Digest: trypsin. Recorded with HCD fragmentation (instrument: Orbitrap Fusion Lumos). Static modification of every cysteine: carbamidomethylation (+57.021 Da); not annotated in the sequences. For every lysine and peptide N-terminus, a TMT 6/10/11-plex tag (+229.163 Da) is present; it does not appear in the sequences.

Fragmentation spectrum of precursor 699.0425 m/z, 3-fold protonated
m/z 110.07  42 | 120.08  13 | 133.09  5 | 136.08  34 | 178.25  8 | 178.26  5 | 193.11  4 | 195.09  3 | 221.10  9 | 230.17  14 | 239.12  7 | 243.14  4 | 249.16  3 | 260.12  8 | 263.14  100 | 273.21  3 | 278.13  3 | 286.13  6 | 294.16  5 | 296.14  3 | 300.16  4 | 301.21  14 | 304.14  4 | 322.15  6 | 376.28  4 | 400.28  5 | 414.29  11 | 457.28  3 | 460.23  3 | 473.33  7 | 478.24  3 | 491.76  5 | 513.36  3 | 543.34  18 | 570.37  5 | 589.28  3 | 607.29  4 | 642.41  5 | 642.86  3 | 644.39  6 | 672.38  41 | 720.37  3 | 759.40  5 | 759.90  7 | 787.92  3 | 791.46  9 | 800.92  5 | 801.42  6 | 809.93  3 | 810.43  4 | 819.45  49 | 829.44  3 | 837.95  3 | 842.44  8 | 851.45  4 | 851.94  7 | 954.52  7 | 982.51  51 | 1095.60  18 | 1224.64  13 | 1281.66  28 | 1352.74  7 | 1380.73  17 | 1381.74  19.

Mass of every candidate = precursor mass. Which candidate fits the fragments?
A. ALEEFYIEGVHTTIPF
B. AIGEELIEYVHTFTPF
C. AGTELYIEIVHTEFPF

A fits best. Per candidate, the matched b and y ions number 13 for A, 3 for B and 2 for C.

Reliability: 99%
Peaks accounted for:
- imm(H), 110.07
- imm(F), 120.08
- imm(Y), 136.08
- HT-H2O internal, 221.10
- intact tag, 230.17
- HT internal, 239.12
- LE internal, 243.14
- y(2), 263.14
- a(1), 273.21
- GVH internal, 294.16
- IEG internal, 300.16
- b(1), 301.21
- b(2), 414.29
- y(9)-H2O²⁺, 491.76
- b(3), 543.34
- a(4), 644.39
- b(4), 672.38
- b(11)²⁺, 759.40
- b(11)²⁺ iso1, 759.90
- a(5), 791.46
- b(12)-H2O²⁺, 800.92
- b(12)-H2O²⁺ iso1, 801.42
- b(12)²⁺, 809.93
- b(12)²⁺ iso1, 810.43
- b(5), 819.45
- b(13)-H2O²⁺, 851.45
- b(13)-H2O²⁺ iso1, 851.94
- a(6), 954.52
- b(6), 982.51
- b(7), 1095.60
- b(8), 1224.64
- b(9), 1281.66
- a(10), 1352.74
- b(10), 1380.73
- b(10) iso1, 1381.74